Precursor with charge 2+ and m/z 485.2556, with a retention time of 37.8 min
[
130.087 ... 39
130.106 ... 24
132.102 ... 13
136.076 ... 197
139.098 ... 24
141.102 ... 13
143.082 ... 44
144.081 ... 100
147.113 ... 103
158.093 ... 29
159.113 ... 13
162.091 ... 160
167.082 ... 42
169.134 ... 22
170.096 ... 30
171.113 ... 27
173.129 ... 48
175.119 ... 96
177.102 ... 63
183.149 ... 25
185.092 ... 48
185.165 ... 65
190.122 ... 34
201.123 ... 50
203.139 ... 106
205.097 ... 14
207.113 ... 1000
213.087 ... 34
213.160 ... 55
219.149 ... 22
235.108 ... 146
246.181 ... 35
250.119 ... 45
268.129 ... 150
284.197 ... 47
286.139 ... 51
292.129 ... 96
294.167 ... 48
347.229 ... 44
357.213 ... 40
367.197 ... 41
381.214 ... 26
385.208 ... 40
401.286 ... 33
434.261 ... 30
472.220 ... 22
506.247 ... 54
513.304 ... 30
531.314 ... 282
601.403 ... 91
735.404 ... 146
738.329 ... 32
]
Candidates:
* SFGFPSTVK: 99%
Modified residues: none; Chemical formula: C46H68N10O13; Mass error: -0.1 ppm; Matched intensity: 60%; Cleavages seen: 7 of 8; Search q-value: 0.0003; Neutral mass: 968.497 Da
Peak assignments:
a2 207.113
y5 531.314
int(PST-H2O) 268.129
y7 735.404
b2 235.108
y1 147.113
b3 292.129
int(FG-CO) 177.102
int(PST) 286.139
int(TV) 201.123
int(PS) 185.092
int(TV-CO) 173.129
y3 347.229
int(PS-H2O) 167.082
int(PSTV) 385.208
y1-NH3 130.087
y2 246.181
y5-H2O 513.304
y4 434.261
int(FG) 205.097

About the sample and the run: The sample comes from Equus caballus. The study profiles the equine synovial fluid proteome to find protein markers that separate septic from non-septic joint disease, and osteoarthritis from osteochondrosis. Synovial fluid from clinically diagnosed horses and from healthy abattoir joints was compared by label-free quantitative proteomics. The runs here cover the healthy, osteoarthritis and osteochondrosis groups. Recorded for this sample: material: synovial fluid; health: osteoarthritis; extract: ProteoMiner low-abundance protein enrichment, on-bead tryptic digest. Proteins were digested with trypsin. The instrument used was Q Exactive.